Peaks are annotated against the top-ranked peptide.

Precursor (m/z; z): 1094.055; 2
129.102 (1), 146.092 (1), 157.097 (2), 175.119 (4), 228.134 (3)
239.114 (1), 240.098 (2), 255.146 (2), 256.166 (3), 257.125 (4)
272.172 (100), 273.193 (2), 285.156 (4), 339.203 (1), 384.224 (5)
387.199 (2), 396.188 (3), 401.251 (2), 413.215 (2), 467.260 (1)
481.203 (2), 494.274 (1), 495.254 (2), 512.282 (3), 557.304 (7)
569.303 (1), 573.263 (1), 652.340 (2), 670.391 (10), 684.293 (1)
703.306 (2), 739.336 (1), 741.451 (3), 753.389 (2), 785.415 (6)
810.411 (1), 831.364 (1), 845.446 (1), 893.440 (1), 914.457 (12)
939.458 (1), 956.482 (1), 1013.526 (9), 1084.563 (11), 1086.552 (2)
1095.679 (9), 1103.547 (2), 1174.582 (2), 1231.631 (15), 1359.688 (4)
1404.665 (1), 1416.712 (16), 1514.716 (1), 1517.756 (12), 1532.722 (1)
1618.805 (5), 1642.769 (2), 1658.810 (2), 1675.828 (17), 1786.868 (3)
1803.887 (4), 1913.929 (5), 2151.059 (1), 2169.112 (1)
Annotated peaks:
ion	m/z
y1+ +R	175.12
y2+ +P	272.17
y3+ +D	387.20
y5+ +GI	557.30
y6+ +L	670.39
y7+ +D	785.42
y8+ +E	914.46
y9+ +V	1013.53
y10+ +A	1084.56
y11+ +F	1231.63
y12+ +Q	1359.69
y13+ +G	1416.71
y14+ +T	1517.76
y15+ +T	1618.81
y16+ +G	1675.83
y17+ +Q	1803.89
b2+ +VG	157.10
b3+ +V	256.17
b4+ +Q	384.22
b5+ +Q	512.28
b6+ +G	569.30
b10+	956.48
b11+ +F	1103.55
b12+ +A	1174.58
y2-NH3+	255.15
y16-NH3+	1658.81
y17-NH3+	1786.87
y17-H2O++	893.44
y18-H2O+	1913.93
b5-H2O+	494.27
b5-NH3+	495.25
b7-H2O+	652.34
b8-H2O+	753.39
b9-H2O+	810.41
b10-NH3+	939.46
a2+	129.10
internal-VQ	228.13
internal-QQ	257.13
internal-GVQ	285.16
internal-GVQQ	413.22
Likeliest peptide: VGVQQGTTGQFAVEDLGIDPR, probability 99%
PTMs: none
Molecular formula: C94H151N27O33
Calculated monoisotopic mass: 2186.0968 Da
Explained intensity: 87%
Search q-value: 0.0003
Residues whose order the peaks leave open: V1-G2, G17-I18

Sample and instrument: Peptides were produced with trypsin as the protease. Measured on Orbitrap Exploris 480.